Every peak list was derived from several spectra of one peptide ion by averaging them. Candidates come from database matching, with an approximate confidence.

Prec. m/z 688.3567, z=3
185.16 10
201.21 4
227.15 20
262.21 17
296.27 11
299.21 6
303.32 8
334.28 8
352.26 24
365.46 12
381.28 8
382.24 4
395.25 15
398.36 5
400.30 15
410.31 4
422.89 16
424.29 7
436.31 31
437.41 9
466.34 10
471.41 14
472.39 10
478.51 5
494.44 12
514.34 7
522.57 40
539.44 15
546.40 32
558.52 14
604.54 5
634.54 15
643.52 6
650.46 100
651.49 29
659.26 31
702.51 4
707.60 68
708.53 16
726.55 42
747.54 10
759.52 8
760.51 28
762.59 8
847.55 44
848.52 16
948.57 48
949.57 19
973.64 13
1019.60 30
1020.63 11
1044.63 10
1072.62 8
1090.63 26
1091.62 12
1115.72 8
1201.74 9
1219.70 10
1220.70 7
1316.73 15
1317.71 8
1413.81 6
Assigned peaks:
y2 +DK	262.21
y4 +FH	546.40
y6 +TL	760.51
y7 +S	847.55
y7²⁺	424.29
y8 +T	948.57
y9 +A	1019.60
y10 +A	1090.63
y11 +E	1219.70
y12 +P	1316.73
y13 +P	1413.81
y13²⁺	707.60
b3 +TLH	352.26
b6 +GLQ	650.46
b7 +P	747.54
b8²⁺ +P	422.89
b9 +E	973.64
b10 +A	1044.63
b11 +A	1115.72
b11²⁺	558.52
b15²⁺	759.52
y10-H2O	1072.62
y14-H2O²⁺	762.59
b3-H2O	334.28
b9-H2O²⁺	478.51
b13-H2O²⁺	643.52
a5	494.44
b10²⁺ or b5	522.57
y12²⁺ or y5	659.26
b6 M+1	651.49
y7 M+1	848.52
y8 M+1	949.57
y9 M+1	1020.63
y10 M+1	1091.62
y11 M+1	1220.70
y12 M+1	1317.71
Candidates, best first:
1. TLHGLQPPEAATSTLFHDK, very high
Formula: C92H143N25O29
Monoisotopic mass: 2062.0484 Da
Explained intensity: 71%
Cleavages seen: 11 of 18
Order not fixed by the main ion series: T1-H3, G4-Q6, T14-L15, F16-H17, D18-K19

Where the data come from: Source species: Zea mays. The fragments were produced by HCD. Fragment masses are of low resolution, good to about 0.5 m/z.